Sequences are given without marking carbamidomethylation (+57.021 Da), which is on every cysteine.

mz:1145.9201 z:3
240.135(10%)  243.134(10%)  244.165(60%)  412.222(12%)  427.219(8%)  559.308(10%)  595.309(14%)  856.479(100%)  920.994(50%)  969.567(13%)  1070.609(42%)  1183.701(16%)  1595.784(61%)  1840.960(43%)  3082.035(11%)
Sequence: IEEKPEGPVTSQTAGAPSGSSNQLTLPTVESVPK
Conf.: about even
Close rivals: -
Assigned peaks: 856.479 y8; 1595.784 b16; 244.165 y2; 920.994 y18++; 1840.960 y18; 1070.609 y10; 1183.701 y11; 969.567 y9; 243.134 b2; 559.308 y5; 427.219 int PTVE

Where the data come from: Species of origin: Caenorhabditis elegans. The digestion used trypsin. Tandem mass spectra were obtained on Q Exactive HF by means of HCD fragmentation.